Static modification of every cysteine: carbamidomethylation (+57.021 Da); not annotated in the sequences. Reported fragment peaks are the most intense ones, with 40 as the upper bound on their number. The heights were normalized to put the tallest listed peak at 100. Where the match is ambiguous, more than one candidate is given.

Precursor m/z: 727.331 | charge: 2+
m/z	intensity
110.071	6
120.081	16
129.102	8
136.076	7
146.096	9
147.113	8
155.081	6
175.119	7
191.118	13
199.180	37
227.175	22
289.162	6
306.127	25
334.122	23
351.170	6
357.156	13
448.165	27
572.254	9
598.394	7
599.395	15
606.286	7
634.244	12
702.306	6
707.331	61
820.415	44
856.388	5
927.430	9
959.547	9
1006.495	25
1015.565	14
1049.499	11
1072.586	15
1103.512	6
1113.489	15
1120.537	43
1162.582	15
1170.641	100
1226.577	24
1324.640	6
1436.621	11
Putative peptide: [Delta:H(2)C(2)]-FCNWITSTENR
Probability: 0.85
Other candidates: none
Modified residues: an acetaldehyde adduct on the N-terminus
Intensity explained: 44%
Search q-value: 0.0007
Order not fixed by the main ion series: F1-C2, S7-E9
Assignments:
  120.081 immonium F
  146.096 a1
  175.119 y1
  289.162 y2
  306.127 a2
  334.122 b2
  448.165 b3
  606.286 y5
  634.244 b4
  707.331 y6
  820.415 y7
  1006.495 y8
  1103.512 y9-17
  1120.537 y9

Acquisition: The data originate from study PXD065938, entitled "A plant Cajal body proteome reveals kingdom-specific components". The sample was taken from Nicotiana benthamiana. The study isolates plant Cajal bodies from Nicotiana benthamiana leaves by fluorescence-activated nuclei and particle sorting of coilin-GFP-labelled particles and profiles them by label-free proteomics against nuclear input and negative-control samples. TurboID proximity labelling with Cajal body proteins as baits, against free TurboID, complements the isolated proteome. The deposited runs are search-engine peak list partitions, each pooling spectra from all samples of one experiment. Conditions of this sample: material: leaf nuclear fractions and isolated Cajal bodies; extract: fluorescence-activated sorted nuclei and particles, crosslink reversed; method: label-free, Orbitrap Exploris 480, top20 HCD; pooled peak list. Cleaved with trypsin. Fragment m/z values are singly charged equivalents where a charge could be assigned, and as recorded otherwise.